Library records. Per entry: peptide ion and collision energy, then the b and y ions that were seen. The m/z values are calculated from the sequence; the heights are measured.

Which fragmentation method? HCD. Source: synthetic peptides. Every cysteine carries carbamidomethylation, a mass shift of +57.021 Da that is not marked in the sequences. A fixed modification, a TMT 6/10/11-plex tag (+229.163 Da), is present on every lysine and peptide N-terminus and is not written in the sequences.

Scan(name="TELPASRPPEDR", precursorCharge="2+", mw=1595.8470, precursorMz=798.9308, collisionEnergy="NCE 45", mz_values=[175.119, 290.146, 331.218, 419.188, 460.260, 492.787, 512.762, 516.241, 569.304, 573.345, 613.294, 654.361, 670.397, 711.875, 741.434, 828.466, 984.568, 1266.644, 1307.716, 1422.743], intensity_values=[549, 170, 320, 10, 999, 40, 20, 40, 20, 490, 210, 30, 70, 60, 120, 80, 30, 70, 20, 30], assignment=["y1", "y2", "b1", "y3", "b2", "b7(2+)", "y9(2+)", "y4", "y10(2+)", "b3", "y5", "b10(2+)", "b4", "b11(2+)", "b5", "b6", "b7", "y11", "b10", "b11"])

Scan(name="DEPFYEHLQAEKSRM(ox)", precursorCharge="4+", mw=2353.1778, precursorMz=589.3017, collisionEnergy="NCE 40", mz_values=[166.053, 345.197, 383.726, 409.186, 448.247, 448.913, 474.240, 483.766, 547.795, 571.292, 574.267, 604.337, 630.809, 649.340, 672.866, 678.351, 694.838, 718.361, 730.356, 737.388, 794.878, 818.919, 881.424, 1010.467], intensity_values=[50, 330, 10, 20, 20, 40, 999, 50, 110, 320, 180, 120, 30, 20, 50, 20, 30, 669, 20, 30, 10, 20, 180, 280], assignment=["y1", "b1", "y4(2+)", "y3", "y5(2+)", "y9(3+)", "b2", "y6(2+)", "y7(2+)", "b3", "b7(2+)", "y8(2+)", "b8(2+)", "b12(3+)", "y9(2+)", "b13(3+)", "b9(2+)", "b4", "b10(2+)", "y10(2+)", "b11(2+)", "y11(2+)", "b5", "b6"])

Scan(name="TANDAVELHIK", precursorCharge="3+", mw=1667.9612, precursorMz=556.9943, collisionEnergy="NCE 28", mz_values=[313.713, 331.218, 370.255, 376.276, 434.776, 484.311, 489.360, 516.298, 519.829, 590.812, 626.419, 631.325, 647.354, 669.883, 702.362, 739.503, 801.430, 868.545, 930.473, 1043.557], intensity_values=[879, 20, 440, 869, 160, 50, 999, 30, 240, 719, 679, 320, 220, 20, 370, 100, 190, 80, 460, 330], assignment=["y3(2+)", "b1", "y4(2+)", "y1", "y5(2+)", "y6(2+)", "y2", "b3", "y7(2+)", "b9(2+)", "y3", "b4", "b10(2+)", "y10(2+)", "b5", "y4", "b6", "y5", "b7", "b8"])

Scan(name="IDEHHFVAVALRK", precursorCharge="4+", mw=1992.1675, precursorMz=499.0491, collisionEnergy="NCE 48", mz_values=[266.692, 323.234, 343.254, 358.753, 362.695, 376.276, 408.287, 431.224, 443.805, 458.281, 493.340, 504.759, 554.293, 566.874, 587.324, 635.403, 716.498, 724.383, 815.566, 886.604, 985.672], intensity_values=[10, 10, 220, 30, 20, 280, 20, 120, 70, 999, 150, 60, 30, 190, 500, 20, 30, 210, 10, 30, 10], assignment=["y2(2+)", "y3(2+)", "b1", "y4(2+)", "b4(2+)", "y1", "y5(2+)", "b5(2+)", "y6(2+)", "b2", "y7(2+)", "b6(2+)", "b7(2+)", "y8(2+)", "b3", "y9(2+)", "y4", "b4", "y5", "y6", "y7"])

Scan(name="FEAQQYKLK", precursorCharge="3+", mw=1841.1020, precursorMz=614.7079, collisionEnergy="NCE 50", mz_values=[376.276, 377.239, 489.360, 506.281, 577.318, 677.382, 705.377, 833.435, 846.618, 996.499], intensity_values=[460, 529, 330, 999, 480, 260, 420, 280, 30, 70], assignment=["y1", "b1", "y2", "b2", "b3", "b7(2+)", "b4", "b5", "y3", "b6"])

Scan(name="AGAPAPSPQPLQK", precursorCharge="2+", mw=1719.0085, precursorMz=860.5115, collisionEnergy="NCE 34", mz_values=[301.207, 358.229, 376.276, 429.266, 470.295, 504.334, 513.811, 526.319, 562.337, 597.356, 617.418, 646.382, 681.901, 694.409, 714.471, 781.441, 842.530, 939.582, 1006.552, 1026.615, 1123.667, 1194.704, 1216.689, 1291.757, 1344.747, 1362.794, 1419.816], intensity_values=[200, 500, 310, 819, 60, 240, 20, 150, 20, 450, 50, 20, 10, 10, 999, 210, 30, 370, 150, 70, 290, 40, 30, 190, 30, 30, 30], assignment=["b1", "b2", "y1", "b3", "y6(2+)", "y2", "y7(2+)", "b4", "y8(2+)", "b5", "y3", "y10(2+)", "y11(2+)", "b6", "y4", "b7", "y5", "y6", "b9", "y7", "y8", "y9", "b11", "y10", "b12", "y11", "y12"])

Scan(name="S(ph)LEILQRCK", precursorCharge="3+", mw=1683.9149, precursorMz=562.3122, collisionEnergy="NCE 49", mz_values=[268.657, 346.707, 376.276, 397.169, 410.737, 467.279, 523.821, 536.306, 575.315, 588.342, 639.295, 644.884, 692.407, 752.379, 820.466, 933.550], intensity_values=[40, 40, 999, 230, 60, 90, 200, 719, 30, 30, 280, 40, 30, 60, 30, 50], assignment=["y2(2+)", "y3(2+)", "y1", "b1", "y4(2+)", "y5(2+)", "y6(2+)", "y2", "b7(2+)", "y7(2+)", "b3", "y8(2+)", "y3", "b4", "y4", "y5"])

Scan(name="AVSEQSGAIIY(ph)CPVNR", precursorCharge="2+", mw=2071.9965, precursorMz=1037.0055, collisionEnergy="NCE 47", mz_values=[175.119, 289.162, 301.207, 388.230, 400.276, 485.283, 487.308, 616.350, 645.314, 744.409, 831.441, 888.462, 959.500, 1072.584], intensity_values=[490, 160, 999, 50, 360, 200, 240, 180, 40, 140, 70, 180, 260, 60], assignment=["y1", "y2", "b1", "y3", "b2", "y4", "b3", "b4", "y5", "b5", "b6", "b7", "b8", "b9"])

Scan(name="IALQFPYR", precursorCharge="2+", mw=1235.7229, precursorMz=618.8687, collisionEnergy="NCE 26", mz_values=[175.119, 343.254, 414.291, 435.235, 527.375, 582.303, 655.434, 710.362, 802.502, 823.446, 894.483, 1062.619], intensity_values=[999, 460, 160, 130, 130, 90, 380, 100, 579, 140, 559, 639], assignment=["y1", "b1", "b2", "y3", "b3", "y4", "b4", "y5", "b5", "y6", "y7", "b7"])

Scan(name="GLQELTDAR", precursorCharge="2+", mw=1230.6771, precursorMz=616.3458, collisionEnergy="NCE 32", mz_values=[175.119, 246.156, 287.192, 361.183, 400.276, 528.334, 575.315, 657.377, 704.357, 770.461, 832.416, 871.509, 986.536, 1057.573], intensity_values=[90, 999, 30, 10, 50, 50, 40, 120, 10, 50, 10, 20, 360, 20], assignment=["y1", "y2", "b1", "y3", "b2", "b3", "y5", "b4", "y6", "b5", "y7", "b6", "b7", "b8"])

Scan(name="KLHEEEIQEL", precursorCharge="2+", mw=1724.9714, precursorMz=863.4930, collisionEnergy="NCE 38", mz_values=[132.102, 548.332, 587.428, 612.853, 669.395, 700.512, 733.424, 797.946, 837.571, 966.614, 1095.656, 1224.699, 1337.783], intensity_values=[40, 370, 100, 999, 240, 50, 200, 60, 30, 30, 30, 60, 20], assignment=["y1", "b5(2+)", "b1", "b6(2+)", "b7(2+)", "b2", "b8(2+)", "b9(2+)", "b3", "b4", "b5", "b6", "b7"])

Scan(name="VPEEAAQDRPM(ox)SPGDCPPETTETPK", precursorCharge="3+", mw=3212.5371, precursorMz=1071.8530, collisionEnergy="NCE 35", mz_values=[329.239, 376.276, 473.328, 555.334, 574.376, 613.322, 614.835, 684.377, 703.419, 755.414, 804.466, 826.451, 829.401, 905.514, 913.433, 954.509, 993.448, 1034.557, 1069.536, 1131.609, 1228.662, 1388.693, 1443.160], intensity_values=[999, 130, 899, 70, 240, 50, 140, 70, 70, 50, 90, 60, 20, 120, 140, 50, 20, 30, 160, 130, 210, 250, 60], assignment=["b1", "y1", "y2", "b3", "y3", "b9(2+)", "y9(2+)", "b4", "y4", "b5", "y5", "b6", "y13(2+)", "y6", "b15(2+)", "b7", "b16(2+)", "y7", "b8", "y8", "y9", "y10", "y24(2+)"])

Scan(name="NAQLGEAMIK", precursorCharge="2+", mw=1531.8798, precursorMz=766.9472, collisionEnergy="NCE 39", mz_values=[344.213, 376.276, 415.250, 489.360, 543.309, 620.400, 656.393, 691.437, 713.414, 820.480, 842.457, 877.501, 913.494, 990.586, 1044.535, 1118.644, 1157.619, 1189.681], intensity_values=[729, 999, 629, 370, 999, 290, 360, 340, 170, 100, 430, 470, 380, 240, 270, 80, 120, 90], assignment=["b1", "y1", "b2", "y2", "b3", "y3", "b4", "y4", "b5", "y5", "b6", "y6", "b7", "y7", "b8", "y8", "b9", "y9"])